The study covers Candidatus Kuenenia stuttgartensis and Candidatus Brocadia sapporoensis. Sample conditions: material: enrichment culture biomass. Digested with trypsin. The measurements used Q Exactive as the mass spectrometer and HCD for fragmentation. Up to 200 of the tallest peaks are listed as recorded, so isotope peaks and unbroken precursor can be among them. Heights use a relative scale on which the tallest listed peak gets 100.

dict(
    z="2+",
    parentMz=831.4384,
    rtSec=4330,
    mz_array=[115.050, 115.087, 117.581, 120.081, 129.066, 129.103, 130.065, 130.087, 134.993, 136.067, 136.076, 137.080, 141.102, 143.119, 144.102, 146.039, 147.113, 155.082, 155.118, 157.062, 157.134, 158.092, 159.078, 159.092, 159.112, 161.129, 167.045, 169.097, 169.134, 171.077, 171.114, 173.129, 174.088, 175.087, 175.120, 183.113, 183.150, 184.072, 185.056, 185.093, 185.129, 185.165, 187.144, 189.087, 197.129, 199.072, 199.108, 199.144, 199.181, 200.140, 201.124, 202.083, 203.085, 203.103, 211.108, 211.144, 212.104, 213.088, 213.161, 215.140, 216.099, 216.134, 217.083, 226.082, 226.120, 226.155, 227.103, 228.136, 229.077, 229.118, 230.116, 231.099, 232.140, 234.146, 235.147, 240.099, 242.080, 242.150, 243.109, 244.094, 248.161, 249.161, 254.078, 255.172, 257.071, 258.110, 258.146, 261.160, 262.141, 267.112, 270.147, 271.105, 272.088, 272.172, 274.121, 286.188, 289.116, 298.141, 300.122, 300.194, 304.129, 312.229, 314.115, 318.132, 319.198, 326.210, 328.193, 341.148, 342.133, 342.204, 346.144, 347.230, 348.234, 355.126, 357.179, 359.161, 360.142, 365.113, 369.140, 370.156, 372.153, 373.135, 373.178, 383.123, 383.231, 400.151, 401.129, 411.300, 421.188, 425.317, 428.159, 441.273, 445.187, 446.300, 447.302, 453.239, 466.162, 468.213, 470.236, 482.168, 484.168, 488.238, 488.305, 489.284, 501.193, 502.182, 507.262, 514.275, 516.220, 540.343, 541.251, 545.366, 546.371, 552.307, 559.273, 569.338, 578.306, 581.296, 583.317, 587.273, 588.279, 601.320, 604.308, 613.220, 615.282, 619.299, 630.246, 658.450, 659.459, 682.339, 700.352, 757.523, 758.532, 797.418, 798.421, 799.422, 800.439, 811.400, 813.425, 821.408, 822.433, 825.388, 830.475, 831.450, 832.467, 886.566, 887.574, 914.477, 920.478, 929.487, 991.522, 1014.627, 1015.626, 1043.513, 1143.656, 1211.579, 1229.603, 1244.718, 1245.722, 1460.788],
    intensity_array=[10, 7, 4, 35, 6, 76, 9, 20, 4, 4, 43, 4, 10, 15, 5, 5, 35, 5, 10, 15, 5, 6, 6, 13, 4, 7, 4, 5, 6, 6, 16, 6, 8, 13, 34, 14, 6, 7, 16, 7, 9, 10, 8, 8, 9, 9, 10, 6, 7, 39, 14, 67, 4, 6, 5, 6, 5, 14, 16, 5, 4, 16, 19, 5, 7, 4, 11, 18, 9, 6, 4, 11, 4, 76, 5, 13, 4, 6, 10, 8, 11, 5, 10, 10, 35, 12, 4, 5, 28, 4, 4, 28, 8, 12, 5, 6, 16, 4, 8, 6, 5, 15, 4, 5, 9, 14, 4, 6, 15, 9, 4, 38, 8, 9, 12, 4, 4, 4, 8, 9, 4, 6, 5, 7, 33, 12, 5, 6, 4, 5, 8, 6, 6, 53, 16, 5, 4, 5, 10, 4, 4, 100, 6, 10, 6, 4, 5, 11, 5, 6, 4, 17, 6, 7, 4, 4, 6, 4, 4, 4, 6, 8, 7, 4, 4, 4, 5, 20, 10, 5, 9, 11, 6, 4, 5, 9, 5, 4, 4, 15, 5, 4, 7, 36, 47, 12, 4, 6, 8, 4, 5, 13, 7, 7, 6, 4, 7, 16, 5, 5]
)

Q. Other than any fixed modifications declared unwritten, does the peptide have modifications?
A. The answer is no.

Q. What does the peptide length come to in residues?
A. Peptide length = 15 residues.

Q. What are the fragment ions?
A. 147.113 = y1 +K | 234.146 = y2 +S | 347.230 = y3 +I | 446.300 = y4 +V | 545.366 = y5 +V | 658.450 = y6 +L | 757.523 = y7 +V | 886.566 = y8 +E | 1014.627 = y9 +Q | 1143.656 = y10 +E | 1244.718 = y11 +T | 1460.788 = y13 +SE | 202.083 = b2 +SN | 289.116 = b3 +S | 129.103 = y1-H2O | 130.087 = y1-NH3 | 216.134 = y2-H2O | 184.072 = b2-H2O | 185.056 = b2-NH3 | 271.105 = b3-H2O | 272.088 = b3-NH3 | 400.151 = b4-H2O | 401.129 = b4-NH3 | 501.193 = b5-H2O | 502.182 = b5-NH3 | 630.246 = b6-H2O | 174.088 = a2 | 822.433 = precursor-H2O(2+) | 300.122 = int(SET-H2O) | 300.194 = int(VIS) | 312.229 = int(VLV) | 318.132 = int(SET) | 342.133 = int(ETE-H2O) | 342.204 = int(EVL) | 357.179 = int(QEV) | 360.142 = int(ETE) | 411.300 = int(VLVV) | 425.317 = int(LVVI) | 441.273 = int(EVLV) | 203.085 = b2 iso1 | 235.147 = y2 iso1 | 348.234 = y3 iso1 | 447.302 = y4 iso1 | 546.371 = y5 iso1 | 659.459 = y6 iso1 | 758.532 = y7 iso1 | 887.574 = y8 iso1 | 1015.626 = y9 iso1 | 1245.722 = y11 iso1

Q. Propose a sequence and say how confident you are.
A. SNSETEQEVLVVISK
Estimated confidence: confident

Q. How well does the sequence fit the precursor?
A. The calculated m/z comes out at 831.4332, for an error of +6.2 ppm.

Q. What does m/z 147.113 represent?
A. For m/z 147.113, the assignment is y1: the last residue (K), charge 1+.

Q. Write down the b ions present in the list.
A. b2 and b3.

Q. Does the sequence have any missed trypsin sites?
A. The peptide contains none.